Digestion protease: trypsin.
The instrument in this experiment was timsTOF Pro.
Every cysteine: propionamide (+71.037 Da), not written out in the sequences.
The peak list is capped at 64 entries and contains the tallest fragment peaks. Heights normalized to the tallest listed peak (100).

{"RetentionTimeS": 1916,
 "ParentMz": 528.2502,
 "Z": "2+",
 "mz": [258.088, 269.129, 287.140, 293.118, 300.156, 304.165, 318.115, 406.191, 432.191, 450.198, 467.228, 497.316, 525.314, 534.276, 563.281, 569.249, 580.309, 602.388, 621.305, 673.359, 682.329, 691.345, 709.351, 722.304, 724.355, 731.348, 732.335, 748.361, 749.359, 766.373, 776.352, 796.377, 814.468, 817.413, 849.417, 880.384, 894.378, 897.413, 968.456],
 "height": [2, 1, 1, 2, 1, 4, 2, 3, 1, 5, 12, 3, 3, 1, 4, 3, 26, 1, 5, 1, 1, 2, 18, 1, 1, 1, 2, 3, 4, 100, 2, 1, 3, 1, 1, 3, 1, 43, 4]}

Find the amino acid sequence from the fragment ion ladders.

A neutral mass of 1054.486 Da follows from the precursor at m/z 528.2502 with charge 2+.

The y series goes from the C-terminus, and its starting value is water plus a proton (19.018):
y2 304.165: +285.147 = possibly E + R, or V + W
y3 467.228: +163.063 = Y
y4 580.309: +113.081 = L/I
y5 709.351: +129.042 = E
y6 766.373: +57.022 = G
y7 897.413: +131.040 = M
y8 968.456: +71.043 = A
Step from the last y ion to MH+: 87.04 = S

What the steps support is SAMGELY<285.147>; they leave the rest open. I and L are not distinguished.

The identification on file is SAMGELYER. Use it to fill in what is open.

ER weighs 285.144, for the gap of 285.147.
Total: 1054.475 Da calculated, 1054.486 Da from the precursor.

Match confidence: 99%
Peak identities:
y6 766.373
y7 897.413
y4 580.309
y5 709.351
y3 467.228
y3-NH3 450.198
y2 304.165
y8 968.456
y4-NH3 563.281
y6-H2O 748.361
y7-NH3 880.384
int. MGE 318.115
y5-H2O 691.345
int. GEL 300.156